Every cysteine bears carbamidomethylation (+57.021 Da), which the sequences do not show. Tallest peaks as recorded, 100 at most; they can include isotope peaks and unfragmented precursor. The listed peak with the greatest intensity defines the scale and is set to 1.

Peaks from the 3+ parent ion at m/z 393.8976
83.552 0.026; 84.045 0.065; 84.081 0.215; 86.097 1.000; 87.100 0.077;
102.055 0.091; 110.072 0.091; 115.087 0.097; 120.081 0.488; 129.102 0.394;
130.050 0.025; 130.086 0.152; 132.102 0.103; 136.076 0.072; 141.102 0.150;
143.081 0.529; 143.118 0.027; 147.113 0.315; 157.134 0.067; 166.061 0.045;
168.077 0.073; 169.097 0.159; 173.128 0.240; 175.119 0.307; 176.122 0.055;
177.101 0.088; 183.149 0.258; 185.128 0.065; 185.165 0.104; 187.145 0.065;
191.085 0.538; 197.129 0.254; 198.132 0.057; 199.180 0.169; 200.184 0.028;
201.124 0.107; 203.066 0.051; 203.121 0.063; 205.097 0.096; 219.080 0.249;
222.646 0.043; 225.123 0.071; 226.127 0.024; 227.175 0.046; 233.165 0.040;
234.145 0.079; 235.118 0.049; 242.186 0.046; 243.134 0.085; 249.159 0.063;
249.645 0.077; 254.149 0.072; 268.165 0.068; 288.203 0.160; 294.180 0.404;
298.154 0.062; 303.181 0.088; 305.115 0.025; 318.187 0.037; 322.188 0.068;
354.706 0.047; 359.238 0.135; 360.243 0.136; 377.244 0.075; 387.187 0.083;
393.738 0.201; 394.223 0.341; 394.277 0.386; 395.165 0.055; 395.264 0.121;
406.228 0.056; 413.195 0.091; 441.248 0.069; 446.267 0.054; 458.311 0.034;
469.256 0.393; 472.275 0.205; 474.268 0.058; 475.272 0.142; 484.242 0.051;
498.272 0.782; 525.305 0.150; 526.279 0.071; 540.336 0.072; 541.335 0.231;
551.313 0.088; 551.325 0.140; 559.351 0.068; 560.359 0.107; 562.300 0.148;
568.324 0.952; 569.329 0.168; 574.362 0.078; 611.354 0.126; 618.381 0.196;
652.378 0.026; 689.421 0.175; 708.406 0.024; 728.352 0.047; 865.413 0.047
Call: LKETPLGFFK
How sure: very high
Other candidates: none
Modified residues: none; Formula: C58H90N12O14; Calculated monoisotopic mass: 1178.6699 Da; Error: +0.9 ppm
Ion assignments: 84.05 Imm-E-H2O; 84.08 Imm-K-NH3; 86.10 Imm-L/I; 87.10 Imm-L/I M+1; 102.06 Imm-E; 120.08 Imm-F; 129.10 y1-H2O+; 130.09 y1-NH3+; 147.11 y1+; 242.19 b2+; 268.17 int PLG; 294.18 y2+; 354.71 y6++; 441.25 y3+; 472.28 b4+; 498.27 y4+; 551.31 b5-H2O+; 562.30 int PLGFF; 611.35 y5+; 708.41 y6+

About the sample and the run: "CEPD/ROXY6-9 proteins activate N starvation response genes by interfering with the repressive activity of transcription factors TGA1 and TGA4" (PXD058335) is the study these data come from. Species sampled: Arabidopsis thaliana. Sample details: strain: Col-0; material: root; treatment: biotin 150 µM, 1 h; extract: streptavidin pull-down of biotinylated proteins. The digestion used trypsin. Recorded on Q Exactive HF. The software merged each recognised isotope cluster into one peak at charge 1.